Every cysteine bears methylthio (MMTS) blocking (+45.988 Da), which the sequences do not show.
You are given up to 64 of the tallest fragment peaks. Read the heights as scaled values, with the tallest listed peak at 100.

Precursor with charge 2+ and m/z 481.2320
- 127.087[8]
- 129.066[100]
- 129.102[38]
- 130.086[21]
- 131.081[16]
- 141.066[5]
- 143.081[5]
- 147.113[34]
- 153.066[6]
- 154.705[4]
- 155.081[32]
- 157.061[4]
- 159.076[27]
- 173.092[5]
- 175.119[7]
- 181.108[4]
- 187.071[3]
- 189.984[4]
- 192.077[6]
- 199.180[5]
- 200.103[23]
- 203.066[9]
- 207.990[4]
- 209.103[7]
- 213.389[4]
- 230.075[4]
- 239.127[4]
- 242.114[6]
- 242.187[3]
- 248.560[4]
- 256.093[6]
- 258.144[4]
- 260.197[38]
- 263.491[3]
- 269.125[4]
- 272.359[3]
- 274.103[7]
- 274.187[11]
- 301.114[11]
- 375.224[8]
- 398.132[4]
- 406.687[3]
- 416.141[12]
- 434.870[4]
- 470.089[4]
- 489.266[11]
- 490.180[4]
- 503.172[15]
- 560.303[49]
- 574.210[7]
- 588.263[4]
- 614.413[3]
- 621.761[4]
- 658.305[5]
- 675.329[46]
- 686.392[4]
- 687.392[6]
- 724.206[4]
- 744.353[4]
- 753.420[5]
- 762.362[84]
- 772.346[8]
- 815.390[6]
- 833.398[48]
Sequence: GAASDANDLK (very strong, 99%)
PTMs: none | Formula: C38H64N12O17 | Calculated mass: 960.4512 Da | Intensity explained: 75% | Bonds covered: 8 of 9 | From protein: RNA helicase (Mp_4g04560, A0AAF6B6C8) | Species: Marchantia polymorpha | Precursor neutral mass: 960.449 Da
Peak identities: b2 at 129.07, y1-H2O at 129.10, y1-NH3 at 130.09, AS-CO internal at 131.08, AS-H2O internal at 141.07, AA internal at 143.08, y1 at 147.11, AS internal at 159.08, DA internal at 187.07, b3 at 200.10, SD internal at 203.07, ND internal at 230.08, y2-H2O at 242.19, ASD-H2O internal at 256.09, y2 at 260.20, b4-H2O at 269.13, ASD internal at 274.10, DAN internal at 301.11, y3 at 375.22, DAND internal at 416.14, y4 at 489.27, y5 at 560.30, y6-NH3 at 658.31, y6 at 675.33, y7-H2O at 744.35, y7 at 762.36, y8-H2O at 815.39, y8 at 833.40

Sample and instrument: The sample was obtained from Marchantia polymorpha. Digestion: trypsin. Fragment spectra were generated by HCD and measured on Orbitrap Exploris 480.